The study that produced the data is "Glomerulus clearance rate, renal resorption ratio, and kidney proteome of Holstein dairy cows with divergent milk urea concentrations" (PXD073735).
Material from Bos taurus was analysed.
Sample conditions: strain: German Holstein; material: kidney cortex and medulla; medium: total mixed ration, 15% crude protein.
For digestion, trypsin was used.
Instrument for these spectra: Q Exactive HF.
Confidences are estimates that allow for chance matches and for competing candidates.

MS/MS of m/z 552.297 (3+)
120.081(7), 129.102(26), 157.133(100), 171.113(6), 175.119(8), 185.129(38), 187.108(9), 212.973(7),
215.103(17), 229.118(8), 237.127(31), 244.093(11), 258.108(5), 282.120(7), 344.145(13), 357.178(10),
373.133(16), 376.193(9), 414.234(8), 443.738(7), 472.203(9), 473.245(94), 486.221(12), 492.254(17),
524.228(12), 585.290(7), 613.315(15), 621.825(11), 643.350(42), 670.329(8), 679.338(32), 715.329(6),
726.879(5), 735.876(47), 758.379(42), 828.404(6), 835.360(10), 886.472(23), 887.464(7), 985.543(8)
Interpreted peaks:
157.133 a2
171.113 internal GI
175.119 y1
185.129 b2
229.118 internal ID
237.127 y4++
244.093 internal DQ
258.108 internal QE
357.178 internal IDQ
373.133 internal DQE
376.193 y3
414.234 internal KN[+0.9840]GI
443.738 y8++
472.203 internal DQEV
473.245 y4
486.221 internal IDQE
613.315 y11-NH3++
621.825 y11++
643.350 y6
679.338 y12++
726.879 y13-H2O++
735.876 y13++
758.379 y7
886.472 y8
985.543 y9
Match: ALIDQEVKN[+0.9840]GIPSNR
Confidence: 0.99
Other contenders: -
Formula: C70H119N21O25 | Share of listed intensity explained: 79% | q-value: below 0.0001 | Source protein: Acyl-protein thioesterase 1 (LYPLA1, Q3MHR0) | Precursor neutral mass: 1653.869 Da | Residues whose order the peaks leave open: A1-L2, Q5-E6, G10-I11, S13-N14